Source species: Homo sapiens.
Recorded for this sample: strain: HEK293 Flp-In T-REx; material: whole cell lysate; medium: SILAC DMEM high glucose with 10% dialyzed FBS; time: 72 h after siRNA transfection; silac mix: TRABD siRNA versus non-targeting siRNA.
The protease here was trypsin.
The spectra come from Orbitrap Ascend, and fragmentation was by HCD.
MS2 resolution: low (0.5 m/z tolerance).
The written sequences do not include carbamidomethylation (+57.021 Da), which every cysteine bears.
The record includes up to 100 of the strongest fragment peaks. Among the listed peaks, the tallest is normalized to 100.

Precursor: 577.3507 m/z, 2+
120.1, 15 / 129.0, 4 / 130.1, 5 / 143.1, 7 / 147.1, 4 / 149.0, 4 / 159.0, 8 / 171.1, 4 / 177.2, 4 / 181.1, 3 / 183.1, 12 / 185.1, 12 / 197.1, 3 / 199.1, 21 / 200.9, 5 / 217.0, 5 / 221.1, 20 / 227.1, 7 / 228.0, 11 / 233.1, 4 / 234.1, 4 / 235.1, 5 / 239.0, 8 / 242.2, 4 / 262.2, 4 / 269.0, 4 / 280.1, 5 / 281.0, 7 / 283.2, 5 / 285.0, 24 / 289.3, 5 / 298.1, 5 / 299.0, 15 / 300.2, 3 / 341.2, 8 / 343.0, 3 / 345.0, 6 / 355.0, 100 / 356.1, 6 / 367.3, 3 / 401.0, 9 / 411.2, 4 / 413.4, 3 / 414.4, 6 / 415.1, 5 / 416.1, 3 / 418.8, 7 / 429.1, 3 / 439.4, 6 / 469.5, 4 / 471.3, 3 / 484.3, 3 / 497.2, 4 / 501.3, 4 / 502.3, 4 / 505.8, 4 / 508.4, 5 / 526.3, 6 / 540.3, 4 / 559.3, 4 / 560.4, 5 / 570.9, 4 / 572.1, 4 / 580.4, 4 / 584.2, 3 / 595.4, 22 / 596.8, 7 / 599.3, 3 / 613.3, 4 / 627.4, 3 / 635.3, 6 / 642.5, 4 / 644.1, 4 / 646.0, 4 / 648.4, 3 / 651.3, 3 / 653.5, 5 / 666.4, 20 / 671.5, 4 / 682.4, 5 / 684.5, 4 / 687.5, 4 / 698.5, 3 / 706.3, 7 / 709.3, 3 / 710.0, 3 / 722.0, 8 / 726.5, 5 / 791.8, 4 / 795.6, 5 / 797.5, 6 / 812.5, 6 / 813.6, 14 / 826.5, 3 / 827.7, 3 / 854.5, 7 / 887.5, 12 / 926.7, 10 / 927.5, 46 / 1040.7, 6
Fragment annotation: {"y1 +R[Label:13C(6)15N(4)]": 185.1, "y3 +LL": 411.2, "y5 +PS": 595.4, "y6 +A": 666.4, "y7 +F": 813.6, "y8 +N": 927.5, "y9 +I": 1040.7, "b2 +II": 227.1, "b3 +N": 341.2, "b5 +FA": 559.3, "y6-H2O": 648.4, "b4-NH3": 471.3, "b7-NH3": 726.5, "a2": 199.1, "imm(F)": 120.1}
Plausible peptides:
1) IINFAPSLLR[Label:13C(6)15N(4)] - 99%
Matched intensity: 25%
From protein: Importin-8 (IPO8, O15397)
Residues: 32-41
Measured neutral mass: 1152.687 Da
Residues the ladder does not order: P6-S7